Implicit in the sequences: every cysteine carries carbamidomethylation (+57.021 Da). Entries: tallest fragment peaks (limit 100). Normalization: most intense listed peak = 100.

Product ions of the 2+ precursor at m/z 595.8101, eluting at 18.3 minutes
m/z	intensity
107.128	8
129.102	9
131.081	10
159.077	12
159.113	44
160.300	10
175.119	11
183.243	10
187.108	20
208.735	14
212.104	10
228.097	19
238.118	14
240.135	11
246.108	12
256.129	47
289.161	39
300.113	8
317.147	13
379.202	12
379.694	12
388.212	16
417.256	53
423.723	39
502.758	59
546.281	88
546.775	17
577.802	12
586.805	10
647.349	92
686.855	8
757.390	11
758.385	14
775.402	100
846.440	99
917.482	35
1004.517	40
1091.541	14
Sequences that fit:
1) VSSAAQTEKGGR | 0.99
Modifications: none; Formula: C47H83N17O19; Theoretical neutral mass: 1189.6051 Da; Precursor error: +0.4 ppm; Matched intensity: 87%; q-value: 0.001; From protein: Glutaryl-CoA dehydrogenase, mitochondrial (GCDH, Q92947); Position in protein: 24-35; Protein's organism: Homo sapiens; Precursor neutral mass: 1189.606 Da; Order not fixed by the main ion series: T7-E8
Fragment ions:
175.119: y1 +R
289.161: y3 +GG
417.256: y4 +K
647.349: y6 +TE
775.402: y7 +Q
388.212: y7++
846.440: y8 +A
423.723: y8++
917.482: y9 +A
1004.517: y10 +S
502.758: y10++
1091.541: y11 +S
546.281: y11++
187.108: b2 +VS
757.390: y7-H2O
758.385: y7-NH3
379.202: y7-H2O++
379.694: y7-NH3++
256.129: b3-H2O
159.113: a2
586.805: p-H2O++
131.081: int SA-CO
159.077: int SA
228.097: int SSA-H2O
246.108: int SSA
317.147: int SSAA

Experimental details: The sample was taken from Homo sapiens. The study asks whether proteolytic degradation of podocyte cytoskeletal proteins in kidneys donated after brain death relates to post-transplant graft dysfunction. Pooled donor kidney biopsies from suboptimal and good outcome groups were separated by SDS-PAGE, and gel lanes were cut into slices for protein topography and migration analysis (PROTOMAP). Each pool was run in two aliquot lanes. Conditions of this sample: run type: fraction series; material: kidney cortex biopsy, pooled; fraction: gel slice 14. Enzymatic digestion was performed using trypsin. These spectra were measured on Q Exactive HF.